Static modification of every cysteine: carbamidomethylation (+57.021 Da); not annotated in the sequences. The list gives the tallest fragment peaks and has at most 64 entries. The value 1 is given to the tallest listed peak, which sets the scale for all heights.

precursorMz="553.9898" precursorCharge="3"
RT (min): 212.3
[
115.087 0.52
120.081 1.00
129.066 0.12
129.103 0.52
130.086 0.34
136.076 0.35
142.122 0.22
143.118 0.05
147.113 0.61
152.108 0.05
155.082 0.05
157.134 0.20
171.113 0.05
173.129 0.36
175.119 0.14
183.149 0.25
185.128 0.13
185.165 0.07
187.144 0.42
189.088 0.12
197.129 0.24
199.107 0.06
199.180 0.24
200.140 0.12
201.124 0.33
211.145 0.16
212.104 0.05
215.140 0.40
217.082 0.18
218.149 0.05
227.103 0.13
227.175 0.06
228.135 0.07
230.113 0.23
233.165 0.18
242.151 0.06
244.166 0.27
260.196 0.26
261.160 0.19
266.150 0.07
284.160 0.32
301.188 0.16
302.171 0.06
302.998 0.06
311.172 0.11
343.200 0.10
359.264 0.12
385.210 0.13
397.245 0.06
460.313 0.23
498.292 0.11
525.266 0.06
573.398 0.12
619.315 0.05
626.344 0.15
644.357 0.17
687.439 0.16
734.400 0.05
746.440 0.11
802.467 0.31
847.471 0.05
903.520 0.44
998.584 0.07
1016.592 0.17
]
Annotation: 147.113 = y1; 260.196 = y2; 359.264 = y3; 460.313 = y4; 573.398 = y5; 687.439 = y6; 802.467 = y7; 903.520 = y8; 1016.592 = y9; 215.140 = b2; 302.171 = b3; 644.357 = b6; 129.103 = y1-H2O; 130.086 = y1-NH3; 998.584 = y9-H2O; 197.129 = b2-H2O; 284.160 = b3-H2O; 397.245 = b4-H2O; 498.292 = b5-H2O; 626.344 = b6-H2O; 187.144 = a2; 343.200 = internal LTQ
Interpretation: ITSLTQLTDNLTVLK
Assignment confidence: firm, 99%
Not ruled out: none
Mods: none
Molecular formula: C73H130N18O25
Calculated monoisotopic mass: 1658.9455 Da
Error: +1.3 ppm
Bonds covered: 11 of 14
Order taken from the database: I1-T2, L4-Q6

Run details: The biological source of the sample is Homo sapiens. Proteolytic enzyme: trypsin. Fragmentation method: HCD.